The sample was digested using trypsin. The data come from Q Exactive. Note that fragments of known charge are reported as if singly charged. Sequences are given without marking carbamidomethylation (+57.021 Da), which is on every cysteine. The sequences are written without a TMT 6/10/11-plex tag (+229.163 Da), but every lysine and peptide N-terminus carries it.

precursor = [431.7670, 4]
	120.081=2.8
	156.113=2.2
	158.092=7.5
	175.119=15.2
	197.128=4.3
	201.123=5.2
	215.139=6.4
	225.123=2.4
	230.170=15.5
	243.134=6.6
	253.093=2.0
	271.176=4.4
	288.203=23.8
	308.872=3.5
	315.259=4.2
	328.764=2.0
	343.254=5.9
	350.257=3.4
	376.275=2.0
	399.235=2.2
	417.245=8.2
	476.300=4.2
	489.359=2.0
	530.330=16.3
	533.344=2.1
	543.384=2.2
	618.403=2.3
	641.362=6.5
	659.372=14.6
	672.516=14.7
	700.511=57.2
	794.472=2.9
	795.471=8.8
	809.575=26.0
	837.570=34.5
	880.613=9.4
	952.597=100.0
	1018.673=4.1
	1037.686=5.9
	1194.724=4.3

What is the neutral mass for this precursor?
By the relation M = (m/z − 1.00728) × 4, M is 1723.039 Da.

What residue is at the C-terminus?
Arginine [R].

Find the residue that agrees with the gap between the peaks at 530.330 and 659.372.
The observed gap, 129.042, agrees with the residue mass of glutamate (E), 129.043.

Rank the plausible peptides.
LKHDLELEIR
Estimated probability: 99%
Runners-up: none in contention

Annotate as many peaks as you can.
952.597 (b4); 700.511 (b2); 837.570 (b3); 809.575 (a3); 288.203 (y2); 530.330 (y4); 230.170 (tag ion); 175.119 (y1); 672.516 (a2); 659.372 (y5); 417.245 (y3); 158.092 (y1-NH3); 243.134 (int(LE)); 641.362 (y5-H2O); 215.139 (int(LE-CO)); 343.254 (b1); 271.176 (y2-NH3); 1194.724 (b6); 315.259 (a1); 225.123 (int(LE-H2O)); 399.235 (y3-H2O); 533.344 (b5²⁺); 253.093 (int(HD))